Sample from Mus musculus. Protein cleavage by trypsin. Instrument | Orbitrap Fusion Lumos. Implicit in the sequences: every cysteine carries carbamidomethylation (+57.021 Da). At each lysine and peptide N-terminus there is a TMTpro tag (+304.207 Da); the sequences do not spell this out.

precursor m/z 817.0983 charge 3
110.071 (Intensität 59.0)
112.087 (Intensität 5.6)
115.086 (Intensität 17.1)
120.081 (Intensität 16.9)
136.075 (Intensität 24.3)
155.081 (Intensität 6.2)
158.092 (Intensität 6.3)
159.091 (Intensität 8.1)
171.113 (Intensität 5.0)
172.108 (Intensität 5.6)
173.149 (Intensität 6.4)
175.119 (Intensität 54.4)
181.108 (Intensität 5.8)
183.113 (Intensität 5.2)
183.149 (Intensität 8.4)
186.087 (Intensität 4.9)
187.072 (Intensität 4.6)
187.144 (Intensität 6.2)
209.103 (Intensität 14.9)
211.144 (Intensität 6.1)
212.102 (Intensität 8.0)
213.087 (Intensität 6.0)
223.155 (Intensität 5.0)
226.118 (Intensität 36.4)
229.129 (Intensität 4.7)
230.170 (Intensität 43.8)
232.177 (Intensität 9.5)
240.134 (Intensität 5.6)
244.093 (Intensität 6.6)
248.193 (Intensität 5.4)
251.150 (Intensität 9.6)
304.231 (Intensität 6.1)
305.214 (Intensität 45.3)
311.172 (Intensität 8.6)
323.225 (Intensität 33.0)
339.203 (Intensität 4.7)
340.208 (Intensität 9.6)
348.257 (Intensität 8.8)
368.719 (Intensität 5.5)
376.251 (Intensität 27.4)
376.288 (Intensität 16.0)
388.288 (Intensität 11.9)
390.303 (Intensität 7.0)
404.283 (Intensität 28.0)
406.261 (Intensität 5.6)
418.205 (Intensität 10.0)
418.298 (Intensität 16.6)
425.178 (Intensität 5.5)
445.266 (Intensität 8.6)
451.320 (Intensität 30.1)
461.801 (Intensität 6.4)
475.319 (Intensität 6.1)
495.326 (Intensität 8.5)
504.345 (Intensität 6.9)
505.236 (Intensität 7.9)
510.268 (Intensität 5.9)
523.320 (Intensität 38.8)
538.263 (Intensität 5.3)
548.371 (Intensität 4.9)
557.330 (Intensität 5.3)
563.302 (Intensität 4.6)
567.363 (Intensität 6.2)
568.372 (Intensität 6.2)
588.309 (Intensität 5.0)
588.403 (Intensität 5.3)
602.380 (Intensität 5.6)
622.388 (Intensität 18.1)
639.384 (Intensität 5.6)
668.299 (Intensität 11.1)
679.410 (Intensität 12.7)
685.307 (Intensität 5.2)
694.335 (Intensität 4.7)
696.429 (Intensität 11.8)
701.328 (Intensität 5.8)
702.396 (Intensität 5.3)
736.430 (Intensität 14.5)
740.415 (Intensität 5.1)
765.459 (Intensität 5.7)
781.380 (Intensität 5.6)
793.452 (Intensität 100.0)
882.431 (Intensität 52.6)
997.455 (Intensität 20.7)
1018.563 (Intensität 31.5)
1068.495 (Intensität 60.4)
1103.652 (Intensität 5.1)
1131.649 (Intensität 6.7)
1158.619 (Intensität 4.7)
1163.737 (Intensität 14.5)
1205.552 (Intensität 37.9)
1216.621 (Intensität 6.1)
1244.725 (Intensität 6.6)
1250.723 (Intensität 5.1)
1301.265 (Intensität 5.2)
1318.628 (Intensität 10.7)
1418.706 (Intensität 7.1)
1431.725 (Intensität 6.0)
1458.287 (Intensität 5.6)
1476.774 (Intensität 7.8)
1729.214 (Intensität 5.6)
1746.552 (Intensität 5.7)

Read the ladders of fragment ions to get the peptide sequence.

The neutral mass calculated from the precursor m/z 817.0983 and charge 3+ is 2448.273 Da.

The y-ion series, read from the C-terminus, with a start of 19.018 (water plus a proton):
y1 175.119: +156.101 = R
y? 418.205: +243.086 = a gap (could be D + Q, or E + N, or G + W, in either order)
y? 505.236: +87.031 = S
y? 668.299: +163.063 = Y
y? 781.380: +113.081 = L/I
y? 882.431: +101.051 = T
y? 997.455: +115.024 = D
y? 1068.495: +71.040 = A
y? 1205.552: +137.057 = H
y? 1318.628: +113.076 = L/I
y? 1431.725: +113.097 = L/I
Remaining mass between the last y ion and MH+: 1017.56 = a gap, left open

b series (read from the N-terminus; start 1.007, a proton):
b1 376.251: +375.244 = A with the terminal +304.21
b2 523.320: +147.069 = F
b3 622.388: +99.068 = V
b4 679.410: +57.022 = G
b5 736.430: +57.020 = G
b6 793.452: +57.022 = G
b8 1018.563: +225.111 = a gap (could be P + Q, in either order)
b9 1131.649: +113.086 = L/I
b10 1244.725: +113.076 = L/I

From these steps alone: AFVGGG{225.111}LLHADTLYS{243.086}R. L is written for L/I.

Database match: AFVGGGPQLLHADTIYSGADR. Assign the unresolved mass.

Gap 225.111 -> PQ (225.111)
Gap 243.086 -> GAD (243.086)
Its calculated mass is 2448.272 Da, and the precursor gives 2448.273.

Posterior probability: 99%
Peak annotations: 110.07 (immonium H), 112.09 (immonium R-NH3), 120.08 (immonium F), 136.08 (immonium Y), 155.08 (int GP), 158.09 (y1-NH3), 175.12 (y1), 181.11 (int HA-CO), 187.07 (int AD), 209.10 (int HA), 212.10 (int GGP), 223.16 (int LH-CO), 226.12 (int PQ), 244.09 (int GAD), 251.15 (int LH), 305.21 (cleaved tag), 339.20 (int PQL), 348.26 (a1), 376.25 (b1), 418.21 (y4), 425.18 (int HADT), 495.33 (a2), 505.24 (y5), 523.32 (b2), 622.39 (b3), 668.30 (y6), 679.41 (b4), 736.43 (b5), 765.46 (a6), 781.38 (y7), 793.45 (b6), 882.43 (y8), 997.46 (y9), 1018.56 (b8), 1068.50 (y10), 1103.65 (a9), 1131.65 (b9), 1205.55 (y11), 1244.73 (b10), 1318.63 (y12), 1431.73 (y13)